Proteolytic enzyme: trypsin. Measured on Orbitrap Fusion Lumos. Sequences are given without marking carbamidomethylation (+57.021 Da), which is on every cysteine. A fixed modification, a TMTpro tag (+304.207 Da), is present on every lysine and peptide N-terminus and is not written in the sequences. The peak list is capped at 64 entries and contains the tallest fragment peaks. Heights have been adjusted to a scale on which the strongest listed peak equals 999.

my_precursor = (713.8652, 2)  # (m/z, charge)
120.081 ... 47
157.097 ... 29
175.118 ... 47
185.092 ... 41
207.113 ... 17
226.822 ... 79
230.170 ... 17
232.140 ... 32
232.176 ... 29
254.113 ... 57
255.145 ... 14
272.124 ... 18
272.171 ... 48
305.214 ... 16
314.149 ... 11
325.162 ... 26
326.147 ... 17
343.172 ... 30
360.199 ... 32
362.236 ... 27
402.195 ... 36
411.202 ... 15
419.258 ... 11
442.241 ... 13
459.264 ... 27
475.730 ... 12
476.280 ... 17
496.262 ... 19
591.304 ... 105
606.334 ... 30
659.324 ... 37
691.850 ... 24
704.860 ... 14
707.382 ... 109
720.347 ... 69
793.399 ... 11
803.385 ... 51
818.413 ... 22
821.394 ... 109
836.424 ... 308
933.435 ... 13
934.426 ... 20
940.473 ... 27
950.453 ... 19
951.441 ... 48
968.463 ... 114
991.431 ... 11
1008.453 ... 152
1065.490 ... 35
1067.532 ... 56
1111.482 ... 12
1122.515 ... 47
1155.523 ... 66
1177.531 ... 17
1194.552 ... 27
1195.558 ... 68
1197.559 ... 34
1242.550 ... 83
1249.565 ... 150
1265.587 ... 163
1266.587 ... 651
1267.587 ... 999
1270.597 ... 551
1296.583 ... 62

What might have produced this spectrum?
GGGDETFVQGR
Probability: 99%

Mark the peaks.
y7 at 836.424, b7 at 968.463, b6 at 821.394, y6 at 707.382, b4 at 591.304, b5 at 720.347, b8 at 1067.532, b6-H2O at 803.385, immonium F at 120.081, y1 at 175.118, y10 at 1065.490, y2 at 232.140, y3 at 360.199, y5 at 606.334, y3-NH3 at 343.172, y4 at 459.264, b1 at 362.236, a7 at 940.473, y7-H2O at 818.413, y8-NH3 at 934.426, b7-H2O at 950.453, b3 at 476.280, intact tag at 305.214, prec-H2O++ at 704.860, y4-NH3 at 442.241, y8-H2O at 933.435, b2 at 419.258, a6 at 793.399

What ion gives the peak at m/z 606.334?
m/z 606.334 represents y5, namely the last 5 residues (FVQGR), charge 1+.

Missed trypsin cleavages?
No, none.